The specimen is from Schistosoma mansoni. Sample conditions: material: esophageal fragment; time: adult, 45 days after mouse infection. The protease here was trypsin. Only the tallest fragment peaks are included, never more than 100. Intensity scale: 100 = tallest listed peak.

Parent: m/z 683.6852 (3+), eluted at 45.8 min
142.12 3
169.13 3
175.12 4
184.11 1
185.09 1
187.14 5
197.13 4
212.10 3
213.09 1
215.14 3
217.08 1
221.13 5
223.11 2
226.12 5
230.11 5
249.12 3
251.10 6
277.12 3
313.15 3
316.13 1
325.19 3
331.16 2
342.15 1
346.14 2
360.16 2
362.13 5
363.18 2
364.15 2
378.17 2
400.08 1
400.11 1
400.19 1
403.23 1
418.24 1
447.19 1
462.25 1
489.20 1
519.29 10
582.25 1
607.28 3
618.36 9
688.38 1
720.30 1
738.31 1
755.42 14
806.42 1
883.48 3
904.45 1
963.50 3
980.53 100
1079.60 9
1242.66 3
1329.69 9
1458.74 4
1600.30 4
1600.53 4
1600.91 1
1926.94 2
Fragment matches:
* 175.12 = y1
* 187.14 = a2
* 197.13 = b2-H2O
* 212.10 = internal TQ-H2O
* 215.14 = b2
* 217.08 = internal ES
* 221.13 = internal TF-CO
* 223.11 = internal SY-CO
* 226.12 = internal PQ
* 230.11 = internal TQ
* 249.12 = internal TF
* 251.10 = internal SY
* 277.12 = internal FE
* 313.15 = internal TQT-H2O
* 325.19 = b3-H2O
* 331.16 = internal TQT
* 346.14 = internal FES-H2O
* 360.16 = internal TFE-H2O
* 363.18 = internal PQH
* 364.15 = internal FES
* 378.17 = internal TFE
* 418.24 = y4
* 462.25 = internal VPQH
* 519.29 = y5
* 618.36 = y6
* 755.42 = y7
* 883.48 = y8
* 963.50 = y9-NH3
* 980.53 = y9
* 1079.60 = y10
* 1242.66 = y11
* 1329.69 = y12
* 1458.74 = y13
Match: ITQTFESYVPQHVTSGVR
Confidence: 99%
Modified residues: none
Precursor mass error: +0.5 ppm
Matched intensity: 84%
From protein: Putative cytoplasmic dynein intermediate chain 2, (Dhic-2) (G4VPU8)
Residues: 123-140
Species: Schistosoma mansoni
Precursor neutral mass: 2048.034 Da